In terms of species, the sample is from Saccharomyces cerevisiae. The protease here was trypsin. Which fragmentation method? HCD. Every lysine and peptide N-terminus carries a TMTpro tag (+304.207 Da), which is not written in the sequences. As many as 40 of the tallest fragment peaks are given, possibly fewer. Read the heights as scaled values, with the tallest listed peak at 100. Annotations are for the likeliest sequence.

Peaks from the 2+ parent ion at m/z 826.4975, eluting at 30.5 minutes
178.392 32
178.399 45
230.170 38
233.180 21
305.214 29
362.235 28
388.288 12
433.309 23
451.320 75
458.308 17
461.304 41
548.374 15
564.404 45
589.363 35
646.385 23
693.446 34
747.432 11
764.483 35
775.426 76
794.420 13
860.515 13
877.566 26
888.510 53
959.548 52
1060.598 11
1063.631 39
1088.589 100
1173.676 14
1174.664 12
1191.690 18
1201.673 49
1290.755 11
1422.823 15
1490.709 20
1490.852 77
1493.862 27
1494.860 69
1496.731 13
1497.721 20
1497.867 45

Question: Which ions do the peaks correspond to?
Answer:
ion	m/z
y1	451.320
y2	564.404
y3	693.446
y4	764.483
y5	877.566
y7	1063.631
y8	1191.690
y9	1290.755
b1	362.235
b2	461.304
b3	589.363
b4	646.385
b5	775.426
b6	888.510
b7	959.548
b8	1088.589
b9	1201.673
y8-H2O	1173.676
y8-NH3	1174.664
a2	433.309
a5	747.432
a6	860.515
a8	1060.598
whole tag	305.214

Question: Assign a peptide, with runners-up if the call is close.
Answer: GVQGELAEIK (99%)

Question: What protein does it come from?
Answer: V-type proton ATPase subunit G (VMA10, P48836), residues 75 to 84.

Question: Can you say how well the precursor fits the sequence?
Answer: Calculation gives m/z 826.4974, hence an error of +0.2 ppm.